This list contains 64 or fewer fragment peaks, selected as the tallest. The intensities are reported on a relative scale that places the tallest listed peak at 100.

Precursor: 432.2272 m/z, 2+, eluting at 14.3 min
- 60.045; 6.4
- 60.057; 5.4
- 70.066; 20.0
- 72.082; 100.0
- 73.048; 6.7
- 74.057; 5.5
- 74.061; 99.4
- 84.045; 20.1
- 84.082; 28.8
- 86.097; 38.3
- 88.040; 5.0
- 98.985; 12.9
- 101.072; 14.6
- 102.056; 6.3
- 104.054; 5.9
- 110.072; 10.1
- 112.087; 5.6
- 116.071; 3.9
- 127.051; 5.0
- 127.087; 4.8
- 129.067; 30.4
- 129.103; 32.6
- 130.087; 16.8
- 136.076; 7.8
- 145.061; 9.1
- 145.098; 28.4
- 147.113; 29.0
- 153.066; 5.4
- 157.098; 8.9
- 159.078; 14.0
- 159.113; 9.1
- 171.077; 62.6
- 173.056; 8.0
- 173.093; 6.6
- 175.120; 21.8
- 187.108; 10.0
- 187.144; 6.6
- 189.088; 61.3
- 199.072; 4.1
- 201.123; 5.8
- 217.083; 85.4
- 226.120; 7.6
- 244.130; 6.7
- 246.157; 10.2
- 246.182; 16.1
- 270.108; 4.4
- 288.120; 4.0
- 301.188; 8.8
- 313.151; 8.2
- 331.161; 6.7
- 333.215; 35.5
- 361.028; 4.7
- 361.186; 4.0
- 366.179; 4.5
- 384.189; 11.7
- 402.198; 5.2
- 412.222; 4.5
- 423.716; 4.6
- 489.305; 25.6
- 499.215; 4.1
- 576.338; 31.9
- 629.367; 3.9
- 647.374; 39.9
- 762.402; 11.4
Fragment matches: 72.082 -> V immonium, 74.061 -> a1+, 217.083 -> b2+, 189.088 -> a2+, 647.374 -> y7+, 333.215 -> y3+, 129.103 -> y1-H2O+, 576.338 -> y6+, 147.113 -> y1+, 84.082 -> K-NH3 immonium, 489.305 -> y5+, 130.087 -> y1-NH3+, 246.182 -> y2+, 159.078 -> internal AS, 762.402 -> y8+, 187.108 -> internal VS, 159.113 -> internal VS-CO, 145.061 -> internal SG, 157.098 -> internal GV, 226.120 -> internal SGV-H2O, 244.130 -> internal SGV, 331.161 -> internal SGVS, 60.045 -> S immonium, 88.040 -> D immonium, 127.051 -> internal SG-H2O, 423.716 -> precursor-NH3++, 270.108 -> b3-H2O+, 199.072 -> b2-H2O+, 288.120 -> b3+, 629.367 -> y7-H2O+
Candidate sequences:
- TDASGVSVK: 0.99
Precursor error: +0.3 ppm | Bond coverage: 7 of 8 | Protein: Transcription initiation factor IIE subunit beta (FUG_LOCUS502, A0A2H3FL55) | Position in protein: 173-181 | Neutral mass: 862.440 Da

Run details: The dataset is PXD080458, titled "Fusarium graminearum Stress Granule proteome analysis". Material from Fusarium graminearum was analysed. The sample: extract: stress granule-enriched fraction. The protease here was trypsin. Instrument: Q Exactive.